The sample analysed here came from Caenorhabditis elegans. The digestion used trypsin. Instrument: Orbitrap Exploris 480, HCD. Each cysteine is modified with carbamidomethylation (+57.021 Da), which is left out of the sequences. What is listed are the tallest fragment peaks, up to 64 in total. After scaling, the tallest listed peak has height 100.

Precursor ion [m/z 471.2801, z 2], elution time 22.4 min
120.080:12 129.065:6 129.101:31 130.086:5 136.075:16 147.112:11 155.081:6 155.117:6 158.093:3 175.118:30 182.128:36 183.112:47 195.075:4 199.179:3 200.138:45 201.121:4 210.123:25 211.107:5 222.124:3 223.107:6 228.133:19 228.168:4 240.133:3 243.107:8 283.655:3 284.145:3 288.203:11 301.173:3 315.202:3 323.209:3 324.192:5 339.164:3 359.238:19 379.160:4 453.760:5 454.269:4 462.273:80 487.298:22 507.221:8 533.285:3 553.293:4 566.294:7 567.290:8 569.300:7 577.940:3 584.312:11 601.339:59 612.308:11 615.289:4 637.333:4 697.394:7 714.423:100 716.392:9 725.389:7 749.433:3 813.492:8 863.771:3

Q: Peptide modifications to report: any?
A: No, there is none to report.

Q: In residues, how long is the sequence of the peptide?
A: The peptide has 8 residues.

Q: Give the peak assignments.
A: {"175.118": "y1 +R", "288.203": "y2 +L", "359.238": "y3 +A", "487.298": "y4 +Q", "601.339": "y5 +N", "301.173": "y5^2", "714.423": "y6 +L", "813.492": "y7 +V", "228.133": "b2 +QV", "158.093": "y1-NH3", "584.312": "y5-NH3", "697.394": "y6-NH3", "210.123": "b2-H2O", "211.107": "b2-NH3", "323.209": "b3-H2O", "324.192": "b3-NH3", "566.294": "b5-NH3", "637.333": "b6-NH3", "749.433": "b7-H2O", "200.138": "a2", "462.273": "parent-H2O^2", "243.107": "internal NQ"}

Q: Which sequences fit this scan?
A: QVLNQALR, probability 0.99

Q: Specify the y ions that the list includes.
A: y1, y2, y3, y4, y5, y6 and y7.

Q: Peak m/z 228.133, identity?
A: m/z 228.133 is labelled b2, which refers to the first 2 residues (QV), charge 1+.

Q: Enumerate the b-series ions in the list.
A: b2.